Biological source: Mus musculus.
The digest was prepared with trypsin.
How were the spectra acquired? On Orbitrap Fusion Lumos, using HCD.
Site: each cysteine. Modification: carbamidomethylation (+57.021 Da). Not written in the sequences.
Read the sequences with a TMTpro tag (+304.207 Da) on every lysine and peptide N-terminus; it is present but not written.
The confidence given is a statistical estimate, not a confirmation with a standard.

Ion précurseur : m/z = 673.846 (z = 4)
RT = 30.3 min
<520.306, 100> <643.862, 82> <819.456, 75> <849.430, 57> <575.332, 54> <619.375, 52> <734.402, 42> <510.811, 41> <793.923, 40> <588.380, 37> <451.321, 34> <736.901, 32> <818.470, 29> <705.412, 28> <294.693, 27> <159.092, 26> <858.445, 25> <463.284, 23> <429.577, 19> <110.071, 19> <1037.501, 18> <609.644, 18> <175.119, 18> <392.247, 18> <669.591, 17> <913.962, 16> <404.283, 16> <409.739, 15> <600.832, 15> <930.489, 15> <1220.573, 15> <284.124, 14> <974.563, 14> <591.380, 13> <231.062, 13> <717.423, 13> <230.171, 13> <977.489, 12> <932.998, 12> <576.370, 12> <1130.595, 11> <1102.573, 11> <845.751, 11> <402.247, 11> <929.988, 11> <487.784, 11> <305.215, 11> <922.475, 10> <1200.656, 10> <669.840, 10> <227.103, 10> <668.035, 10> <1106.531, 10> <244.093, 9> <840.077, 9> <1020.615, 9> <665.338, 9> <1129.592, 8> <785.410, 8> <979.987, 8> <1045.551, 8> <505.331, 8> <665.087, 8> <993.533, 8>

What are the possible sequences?
SAGVDDQENWHEGKENIR, 99%

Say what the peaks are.
y(1) at 175.119; y(3) at 402.247; y(6) at 1020.615; y(6)^2 at 510.811; y(7)^2 at 575.332; y(8)^2 at 643.862; y(8)^3 at 429.577; y(9)^2 at 736.901; y(10)^2 at 793.923; y(11)^2 at 858.445; y(12)^2 at 922.475; y(13)^2 at 979.987; y(14)^2 at 1037.501; b(1) at 392.247; b(2) at 463.284; b(3) at 520.306; b(4) at 619.375; b(5) at 734.402; b(6) at 849.430; b(7) at 977.489; b(8) at 1106.531; b(9) at 1220.573; y(10)-NH3^2 at 785.410; y(12)-NH3^2 at 913.962; a(4) at 591.380; prec-NH3^4 at 669.591; internal DD at 231.062; internal DQ at 244.093; H immonium at 110.071; W immonium at 159.092; cleaved tag at 305.215; prec-NH3^4 13C at 669.840
Probably co-isolated: VTAENPEGVTEHK (3+), giving y(1) at 451.321; b(2) at 505.331; b(3) at 576.370; y(2) at 588.380; b(4) at 705.412; y(3) at 717.423; y(4) at 818.470; b(5) at 819.456; y(6) at 974.563; b(7) at 1045.551; b(8) at 1102.573; y(8) at 1200.656